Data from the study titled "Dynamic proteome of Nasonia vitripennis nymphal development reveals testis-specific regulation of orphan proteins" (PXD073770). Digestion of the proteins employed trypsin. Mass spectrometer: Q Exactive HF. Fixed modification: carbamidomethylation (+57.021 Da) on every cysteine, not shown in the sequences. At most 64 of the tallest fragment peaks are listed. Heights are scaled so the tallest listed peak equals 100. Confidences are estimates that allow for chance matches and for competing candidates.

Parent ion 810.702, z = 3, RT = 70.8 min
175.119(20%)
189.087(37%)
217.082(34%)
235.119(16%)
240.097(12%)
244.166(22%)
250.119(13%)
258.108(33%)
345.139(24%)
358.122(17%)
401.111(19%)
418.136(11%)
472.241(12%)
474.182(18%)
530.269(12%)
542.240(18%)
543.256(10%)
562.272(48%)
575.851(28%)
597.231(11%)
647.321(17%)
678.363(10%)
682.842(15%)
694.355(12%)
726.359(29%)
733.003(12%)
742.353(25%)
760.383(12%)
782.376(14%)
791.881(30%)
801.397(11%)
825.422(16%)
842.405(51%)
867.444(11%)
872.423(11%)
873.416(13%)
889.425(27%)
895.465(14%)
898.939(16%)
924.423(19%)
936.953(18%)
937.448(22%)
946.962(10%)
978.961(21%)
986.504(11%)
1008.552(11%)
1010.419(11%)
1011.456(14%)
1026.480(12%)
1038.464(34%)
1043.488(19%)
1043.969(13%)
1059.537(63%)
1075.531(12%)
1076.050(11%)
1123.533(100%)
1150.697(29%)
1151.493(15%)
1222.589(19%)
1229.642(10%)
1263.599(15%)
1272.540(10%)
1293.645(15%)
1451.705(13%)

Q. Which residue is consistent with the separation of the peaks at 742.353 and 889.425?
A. A residue mass of 147.068, that of phenylalanine (F), matches the observed gap of 147.072.

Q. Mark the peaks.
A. y1 (175.119), a2 (189.087), b2 (217.082), int. PH (235.119), int. EQ-H2O (240.097), int. EQ (258.108), b3 (345.139), int. QEC (418.136), b4 (474.182), y9-CH4SO^2 (530.269), y4 (542.240), y9^2 (562.272), y11^2 (647.321), y12^2 (682.842), y13-CH4SO^2 (694.355), y13^2 (726.359), y6 (742.353), y14^2 (791.881), y7-CH4SO (825.422), y15^2 (842.405), y7 (889.425), y16^2 (898.939), y17-CH4SO^2 (946.962), y17^2 (978.961), y8 (1026.480), y18^2 (1043.488), y9-CH4SO (1059.537), y9 (1123.533), y11-CH4SO (1229.642), y11 (1293.645), y13 (1451.705)

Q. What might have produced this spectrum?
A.
  SEQECLTMSAGLPHFTVGYM[Oxidation]R: 99%

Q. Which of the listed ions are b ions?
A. b2, b3 and b4.

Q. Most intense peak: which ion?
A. The peak at m/z 1123.533 comes from y9, that is, the last 9 residues (PHFTVGYMR), charge 1+.